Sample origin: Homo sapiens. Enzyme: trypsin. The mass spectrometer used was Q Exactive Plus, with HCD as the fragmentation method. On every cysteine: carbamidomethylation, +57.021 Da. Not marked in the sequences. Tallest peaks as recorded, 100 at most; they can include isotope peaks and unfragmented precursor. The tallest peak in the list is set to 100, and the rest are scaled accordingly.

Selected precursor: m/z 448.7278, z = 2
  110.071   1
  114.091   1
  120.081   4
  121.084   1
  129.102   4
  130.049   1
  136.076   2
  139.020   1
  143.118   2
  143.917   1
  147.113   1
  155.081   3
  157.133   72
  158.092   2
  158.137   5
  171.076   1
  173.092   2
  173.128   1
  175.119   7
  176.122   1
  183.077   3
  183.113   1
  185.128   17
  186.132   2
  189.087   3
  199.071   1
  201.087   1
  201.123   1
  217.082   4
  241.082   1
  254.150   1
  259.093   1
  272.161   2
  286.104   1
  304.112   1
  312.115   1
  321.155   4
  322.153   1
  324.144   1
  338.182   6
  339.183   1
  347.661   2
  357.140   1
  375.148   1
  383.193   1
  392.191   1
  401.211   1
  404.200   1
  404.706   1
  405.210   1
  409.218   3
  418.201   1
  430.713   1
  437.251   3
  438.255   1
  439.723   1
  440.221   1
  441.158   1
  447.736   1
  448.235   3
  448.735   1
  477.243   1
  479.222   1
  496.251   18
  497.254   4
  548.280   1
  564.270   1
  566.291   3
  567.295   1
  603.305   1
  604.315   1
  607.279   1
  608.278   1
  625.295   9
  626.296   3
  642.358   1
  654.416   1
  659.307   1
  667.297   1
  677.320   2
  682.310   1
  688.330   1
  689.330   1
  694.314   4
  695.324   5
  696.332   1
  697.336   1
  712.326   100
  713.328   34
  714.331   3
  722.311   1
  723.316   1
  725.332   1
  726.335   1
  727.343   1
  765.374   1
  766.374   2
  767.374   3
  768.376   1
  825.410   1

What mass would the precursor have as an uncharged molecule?
In daltons, 895.441, from (m/z − 1.00728) × 2.

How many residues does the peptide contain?
Residues: 8.

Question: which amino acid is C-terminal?
Arginine (R)

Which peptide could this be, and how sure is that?
AISESAYR 99%

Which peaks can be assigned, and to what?
136.076 imm. Y, 157.133 a2, 158.092 y1-NH3, 158.137 a2 13C, 173.128 int. IS-CO, 175.119 y1, 176.122 y1 13C, 183.113 int. IS-H2O, 185.128 b2, 186.132 b2 13C, 189.087 int. SE-CO, 199.071 int. SE-H2O, 201.123 int. IS, 217.082 int. SE, 254.150 b3-H2O, 272.161 b3, 286.104 int. SES-H2O, 304.112 int. SES, 321.155 y2-NH3, 338.182 y2, 339.183 y2 13C, 347.661 y6-H2O++, 375.148 int. SESA, 383.193 b4-H2O, 392.191 y3-NH3, 404.200 y7-H2O++, 409.218 y3, 439.723 precursor-H2O++, 440.221 precursor-H2O++ 13C, 479.222 y4-NH3, 496.251 y4, 497.254 y4 13C, 607.279 y5-H2O, 608.278 y5-H2O 13C, 625.295 y5, 626.296 y5 13C, 694.314 y6-H2O, 712.326 y6, 713.328 y6 13C, 714.331 y6 13C2, 825.410 y7

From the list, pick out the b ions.
b2 and b3.